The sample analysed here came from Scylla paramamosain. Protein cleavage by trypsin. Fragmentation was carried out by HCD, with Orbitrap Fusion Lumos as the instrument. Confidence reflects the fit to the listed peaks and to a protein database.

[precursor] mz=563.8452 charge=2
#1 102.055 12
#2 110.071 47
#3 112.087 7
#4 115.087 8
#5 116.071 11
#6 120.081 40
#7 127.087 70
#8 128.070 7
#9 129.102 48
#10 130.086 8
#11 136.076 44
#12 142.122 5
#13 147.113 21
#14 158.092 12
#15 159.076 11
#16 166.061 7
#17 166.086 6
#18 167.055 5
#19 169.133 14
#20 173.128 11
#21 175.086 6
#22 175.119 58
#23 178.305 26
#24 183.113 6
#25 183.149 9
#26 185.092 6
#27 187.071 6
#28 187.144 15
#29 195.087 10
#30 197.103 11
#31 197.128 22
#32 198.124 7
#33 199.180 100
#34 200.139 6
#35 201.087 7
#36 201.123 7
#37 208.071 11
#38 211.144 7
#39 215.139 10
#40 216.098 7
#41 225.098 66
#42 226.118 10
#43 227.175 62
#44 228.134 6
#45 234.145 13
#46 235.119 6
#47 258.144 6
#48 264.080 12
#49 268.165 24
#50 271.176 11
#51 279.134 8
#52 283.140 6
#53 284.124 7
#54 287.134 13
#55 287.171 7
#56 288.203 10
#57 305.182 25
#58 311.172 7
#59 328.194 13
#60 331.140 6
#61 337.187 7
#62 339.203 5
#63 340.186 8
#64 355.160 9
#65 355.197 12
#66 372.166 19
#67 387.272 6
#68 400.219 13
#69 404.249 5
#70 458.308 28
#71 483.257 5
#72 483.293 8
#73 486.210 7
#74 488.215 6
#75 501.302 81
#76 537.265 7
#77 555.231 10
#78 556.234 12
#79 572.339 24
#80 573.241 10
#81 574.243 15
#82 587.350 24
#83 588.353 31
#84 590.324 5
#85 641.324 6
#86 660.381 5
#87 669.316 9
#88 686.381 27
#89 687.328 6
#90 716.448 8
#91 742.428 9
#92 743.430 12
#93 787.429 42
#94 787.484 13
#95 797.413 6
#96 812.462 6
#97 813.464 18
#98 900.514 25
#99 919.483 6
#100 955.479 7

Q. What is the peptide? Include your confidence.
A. LLLTNAPVASK
Estimated confidence: 99%

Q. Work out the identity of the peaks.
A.
y(1) +K 147.11
y(2) +S 234.15
y(3) +A 305.18
y(4) +V 404.25
y(5) +P 501.30
y(6) +A 572.34
y(7) +N 686.38
y(8) +T 787.43
y(9) +L 900.51
b(2) +LL 227.18
y(1)-H2O 129.10
y(1)-NH3 130.09
y(3)-H2O 287.17
y(5)-H2O 483.29
a(2) 199.18
VAS internal 258.14
APV internal 268.17
NAP internal 283.14
TNA internal 287.13
APVA internal 339.20
PVAS internal 355.20
LTNA internal 400.22

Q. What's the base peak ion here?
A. The peak at m/z 199.180 belongs to a(2), i.e. the first 2 residues (LL), charge 1+, minus CO.